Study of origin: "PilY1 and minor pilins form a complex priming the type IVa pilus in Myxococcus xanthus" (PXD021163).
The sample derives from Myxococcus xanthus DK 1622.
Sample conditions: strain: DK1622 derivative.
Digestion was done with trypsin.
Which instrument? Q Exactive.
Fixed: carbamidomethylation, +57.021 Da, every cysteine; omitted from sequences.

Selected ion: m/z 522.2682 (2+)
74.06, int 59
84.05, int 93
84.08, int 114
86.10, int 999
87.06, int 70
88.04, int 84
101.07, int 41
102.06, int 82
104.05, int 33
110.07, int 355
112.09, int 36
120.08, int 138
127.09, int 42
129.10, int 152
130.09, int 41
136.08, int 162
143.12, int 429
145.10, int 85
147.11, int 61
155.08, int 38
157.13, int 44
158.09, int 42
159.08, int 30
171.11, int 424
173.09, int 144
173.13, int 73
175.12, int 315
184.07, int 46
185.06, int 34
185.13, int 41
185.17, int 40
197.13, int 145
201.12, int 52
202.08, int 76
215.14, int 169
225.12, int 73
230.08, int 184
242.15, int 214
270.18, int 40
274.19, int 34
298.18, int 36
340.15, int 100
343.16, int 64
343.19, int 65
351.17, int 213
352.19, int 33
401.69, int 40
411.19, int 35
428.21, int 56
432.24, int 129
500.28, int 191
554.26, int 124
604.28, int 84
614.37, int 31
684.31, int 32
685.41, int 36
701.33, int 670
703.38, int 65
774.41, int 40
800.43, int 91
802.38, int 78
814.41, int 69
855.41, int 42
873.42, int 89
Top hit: GLATPGDWAR
Chance of being right: 99%
Also possible: none in contention
Protein: Phosphoribosylaminoimidazole-succinocarboxamide synthase (purC, Q1DAL4) | Position in protein: 170-179 | Measured neutral mass: 1042.522 Da
Assigned peaks: 74.06 [immonium T] | 86.10 [immonium L/I] | 88.04 [immonium D] | 112.09 [immonium R-NH3] | 127.09 [int. PG-CO] | 143.12 [a2] | 145.10 [int. AT-CO] | 155.08 [int. PG] | 157.13 [int. LA-CO] | 158.09 [y1-NH3] | 171.11 [b2] | 173.09 [int. AT] | 175.12 [y1] | 185.13 [int. LA] | 242.15 [b3] | 343.19 [b4] | 351.17 [y6^2] | 401.69 [y7^2] | 428.21 [y8-H2O^2] | 432.24 [y3] | 604.28 [y5] | 684.31 [y6-NH3] | 701.33 [y6] | 802.38 [y7] | 855.41 [y8-H2O] | 873.42 [y8]